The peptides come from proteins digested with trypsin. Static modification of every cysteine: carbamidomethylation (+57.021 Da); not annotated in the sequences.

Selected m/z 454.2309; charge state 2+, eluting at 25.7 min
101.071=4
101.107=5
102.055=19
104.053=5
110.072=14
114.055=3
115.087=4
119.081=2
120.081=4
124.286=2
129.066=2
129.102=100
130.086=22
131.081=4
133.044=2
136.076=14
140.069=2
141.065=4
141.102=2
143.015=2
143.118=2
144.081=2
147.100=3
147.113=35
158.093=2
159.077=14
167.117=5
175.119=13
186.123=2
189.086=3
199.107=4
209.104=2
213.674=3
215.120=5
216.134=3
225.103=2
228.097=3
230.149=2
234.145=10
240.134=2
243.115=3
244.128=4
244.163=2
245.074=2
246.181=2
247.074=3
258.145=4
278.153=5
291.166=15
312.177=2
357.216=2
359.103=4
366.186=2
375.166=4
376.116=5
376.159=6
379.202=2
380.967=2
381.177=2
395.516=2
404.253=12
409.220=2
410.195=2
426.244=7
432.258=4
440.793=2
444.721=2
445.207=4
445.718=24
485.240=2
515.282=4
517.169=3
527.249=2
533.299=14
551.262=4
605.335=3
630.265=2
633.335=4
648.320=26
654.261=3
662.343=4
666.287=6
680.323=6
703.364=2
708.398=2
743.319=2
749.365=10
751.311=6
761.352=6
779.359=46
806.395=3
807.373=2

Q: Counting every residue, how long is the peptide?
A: 8 residues.

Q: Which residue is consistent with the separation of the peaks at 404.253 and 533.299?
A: Between the peaks lies a gap of 129.046, matching glutamate (E), for which the residue mass is 129.043.

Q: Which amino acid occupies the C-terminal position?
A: Lysine (K)

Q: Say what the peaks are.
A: y1 +K (147.113), y2 +S (234.145), y3 +G (291.166), y4 +L (404.253), y5 +E (533.299), y6 +D (648.320), y7 +M (779.359), b3 +KMD (375.166), b7 (761.352), b7 2+ (381.177), y1-H2O (129.102), y1-NH3 (130.086), y2-H2O (216.134), y5-H2O (515.282), y5-H2O 2+ (258.145), b2-NH3 (243.115), a1 (101.107), prec-NH3 2+ (445.718), MDE internal (376.116), imm(E) (102.055), imm(M) (104.053)

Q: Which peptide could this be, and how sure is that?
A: KMDELGSK (prob. 0.99)

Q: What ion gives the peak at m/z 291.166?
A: The peak at m/z 291.166 is y3: the last 3 residues (GSK), charge 1+.